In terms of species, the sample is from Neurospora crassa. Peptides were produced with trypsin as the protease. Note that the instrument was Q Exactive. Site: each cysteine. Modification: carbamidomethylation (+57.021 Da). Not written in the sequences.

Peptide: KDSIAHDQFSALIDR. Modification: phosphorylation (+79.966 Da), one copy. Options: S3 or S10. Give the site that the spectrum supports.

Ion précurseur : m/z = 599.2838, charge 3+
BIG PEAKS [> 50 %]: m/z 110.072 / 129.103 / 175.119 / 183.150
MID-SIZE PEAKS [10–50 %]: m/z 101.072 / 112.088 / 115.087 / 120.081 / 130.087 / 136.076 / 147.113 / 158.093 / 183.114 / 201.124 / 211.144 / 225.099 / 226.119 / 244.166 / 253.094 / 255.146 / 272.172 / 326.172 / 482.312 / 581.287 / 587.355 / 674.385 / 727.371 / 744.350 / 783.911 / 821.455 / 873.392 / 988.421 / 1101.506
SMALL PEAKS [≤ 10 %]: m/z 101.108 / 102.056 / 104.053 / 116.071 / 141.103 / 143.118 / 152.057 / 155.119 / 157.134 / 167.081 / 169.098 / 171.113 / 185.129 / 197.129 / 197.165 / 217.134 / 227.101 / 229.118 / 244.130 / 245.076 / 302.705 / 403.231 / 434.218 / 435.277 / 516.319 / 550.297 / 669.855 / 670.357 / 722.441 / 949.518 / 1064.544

Evidence: y6 at 674.385, y7 at 821.455 and y9 at 1064.544. Fits S3. Does not fit S10. S3 is the site: KDS[Phospho]IAHDQFSALIDR.

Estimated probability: 0.99
Matched peaks: 101.072 is Q immonium; 101.108 is a1; 110.072 is H immonium; 112.088 is R-NH3 immonium; 120.081 is F immonium; 158.093 is y1-NH3; 175.119 is y1; 226.119 is b2-H2O; 227.101 is b2-NH3; 244.130 is b2; 403.231 is y3; 516.319 is y4; 587.355 is y5; 674.385 is y6; 821.455 is y7; 949.518 is y8; 1064.544 is y9